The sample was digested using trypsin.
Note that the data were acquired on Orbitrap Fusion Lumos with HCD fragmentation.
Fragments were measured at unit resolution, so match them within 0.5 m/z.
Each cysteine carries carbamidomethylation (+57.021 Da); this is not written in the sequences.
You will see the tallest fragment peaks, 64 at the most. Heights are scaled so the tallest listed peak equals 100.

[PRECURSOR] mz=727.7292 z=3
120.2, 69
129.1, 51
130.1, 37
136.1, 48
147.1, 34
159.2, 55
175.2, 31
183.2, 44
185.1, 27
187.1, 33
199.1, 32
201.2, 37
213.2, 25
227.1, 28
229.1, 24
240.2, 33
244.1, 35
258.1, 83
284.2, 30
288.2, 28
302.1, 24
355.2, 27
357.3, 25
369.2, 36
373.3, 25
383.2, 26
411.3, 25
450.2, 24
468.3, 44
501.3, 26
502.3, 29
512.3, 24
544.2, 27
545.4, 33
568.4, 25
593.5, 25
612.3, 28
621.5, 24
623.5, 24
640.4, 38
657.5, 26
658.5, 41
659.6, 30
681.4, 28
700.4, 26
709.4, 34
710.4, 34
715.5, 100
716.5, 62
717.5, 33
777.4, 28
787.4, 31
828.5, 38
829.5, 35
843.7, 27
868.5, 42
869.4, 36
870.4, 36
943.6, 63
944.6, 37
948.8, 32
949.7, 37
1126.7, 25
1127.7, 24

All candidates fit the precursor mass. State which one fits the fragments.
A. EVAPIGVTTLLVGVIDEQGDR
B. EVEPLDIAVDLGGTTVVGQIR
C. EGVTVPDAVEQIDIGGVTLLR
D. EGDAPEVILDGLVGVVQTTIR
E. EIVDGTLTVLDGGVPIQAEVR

C = EGVTVPDAVEQIDIGGVTLLR.

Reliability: 99%
Fragment assignments:
* 159.2 = a2
* 175.2 = y1
* 187.1 = b2
* 201.2 = y3^2
* 258.1 = a3
* 288.2 = y2
* 383.2 = y3-H2O
* 468.3 = b5-H2O
* 502.3 = y4
* 657.5 = y12^2
* 658.5 = y6
* 715.5 = y7
* 828.5 = y8
* 868.5 = b9
* 943.6 = y9
* 944.6 = y9 M+1
* 948.8 = y18^2